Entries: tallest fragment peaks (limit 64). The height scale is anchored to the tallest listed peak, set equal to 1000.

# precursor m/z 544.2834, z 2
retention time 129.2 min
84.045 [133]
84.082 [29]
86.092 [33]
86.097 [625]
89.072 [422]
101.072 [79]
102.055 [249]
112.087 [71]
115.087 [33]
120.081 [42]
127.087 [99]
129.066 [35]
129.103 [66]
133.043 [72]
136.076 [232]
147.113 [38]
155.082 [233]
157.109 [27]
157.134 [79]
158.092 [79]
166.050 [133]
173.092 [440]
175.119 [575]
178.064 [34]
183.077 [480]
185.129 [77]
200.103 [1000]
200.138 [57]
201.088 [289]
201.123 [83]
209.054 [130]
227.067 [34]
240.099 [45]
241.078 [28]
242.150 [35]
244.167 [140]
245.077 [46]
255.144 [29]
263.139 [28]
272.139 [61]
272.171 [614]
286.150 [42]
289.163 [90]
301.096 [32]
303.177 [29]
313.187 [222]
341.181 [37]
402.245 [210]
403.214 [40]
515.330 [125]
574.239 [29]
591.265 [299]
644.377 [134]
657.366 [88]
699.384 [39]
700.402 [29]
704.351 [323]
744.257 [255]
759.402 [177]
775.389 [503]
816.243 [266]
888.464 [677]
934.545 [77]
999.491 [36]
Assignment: AQLAIC[Carbamidomethyl]QQR
Confidence in the match: very strong
Competing matches: none
Calculated monoisotopic mass: 1086.5604 Da | Precursor mass error: -7.5 ppm | Intensity explained: 51% | Bonds covered: 6 of 8 | Species: Felis catus | Observed mass: 1086.552 Da | Residues the ladder does not order: A1-Q2, C6-Q7
Fragment matches: 84.045 Imm-Q-NH3 | 86.097 Imm-L/I | 101.072 Imm-Q | 112.087 Imm-R-NH3 | 133.043 Imm-C(cam) | 157.109 y1-H2O | 157.134 internal LA-CO | 158.092 y1-NH3 | 175.119 y1 | 183.077 b2-NH3 | 185.129 internal LA | 200.103 b2 | 242.150 internal QL | 286.150 y2-NH3 | 303.177 y2 | 313.187 b3 | 574.239 y4-NH3 | 591.265 y4 | 704.351 y5 | 775.389 y6 | 888.464 y7

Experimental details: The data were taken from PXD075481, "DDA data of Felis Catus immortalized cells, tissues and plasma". The specimen is from Felis catus. Sample conditions: material: brain tissue; health: healthy. The sample was digested using trypsin. The measurements used Q Exactive HF as the mass spectrometer and HCD for fragmentation.